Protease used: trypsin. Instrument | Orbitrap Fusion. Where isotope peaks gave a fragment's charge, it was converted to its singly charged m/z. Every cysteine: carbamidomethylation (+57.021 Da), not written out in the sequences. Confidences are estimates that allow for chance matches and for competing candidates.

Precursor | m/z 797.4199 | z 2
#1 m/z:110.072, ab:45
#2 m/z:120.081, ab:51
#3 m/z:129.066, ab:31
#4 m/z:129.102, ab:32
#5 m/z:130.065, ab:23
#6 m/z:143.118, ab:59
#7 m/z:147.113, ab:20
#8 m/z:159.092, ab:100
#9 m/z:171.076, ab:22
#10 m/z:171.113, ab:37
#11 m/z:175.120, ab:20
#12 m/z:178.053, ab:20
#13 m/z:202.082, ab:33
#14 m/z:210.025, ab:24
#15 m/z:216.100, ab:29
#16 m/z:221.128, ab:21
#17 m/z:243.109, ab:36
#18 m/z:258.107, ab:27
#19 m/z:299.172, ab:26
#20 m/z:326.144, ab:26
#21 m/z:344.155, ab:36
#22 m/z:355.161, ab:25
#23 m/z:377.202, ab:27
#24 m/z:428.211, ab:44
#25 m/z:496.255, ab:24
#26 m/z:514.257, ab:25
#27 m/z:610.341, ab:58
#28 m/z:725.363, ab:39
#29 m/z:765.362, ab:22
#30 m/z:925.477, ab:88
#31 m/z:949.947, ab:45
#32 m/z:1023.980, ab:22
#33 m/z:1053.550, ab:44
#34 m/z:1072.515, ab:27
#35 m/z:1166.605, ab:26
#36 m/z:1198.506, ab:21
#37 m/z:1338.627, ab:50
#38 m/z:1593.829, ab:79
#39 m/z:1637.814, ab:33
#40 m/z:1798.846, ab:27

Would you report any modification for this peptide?
Negative.

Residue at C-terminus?
Arginine, symbol R.

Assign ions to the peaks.
110.072	Imm-H
143.118	a2
171.113	b2
175.120	y1
258.107	internal EGA
299.172	internal NLA
428.211	b5
610.341	y5
725.363	y6
925.477	y8
1053.550	y9
1166.605	y10
1593.829	precursor

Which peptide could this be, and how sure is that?
AVEGAIQSLDHNLAR
Assignment confidence: 0.99

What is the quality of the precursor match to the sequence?
theoretical_mz=797.4208; error=-1.1 ppm.

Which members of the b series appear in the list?
b2 and b5.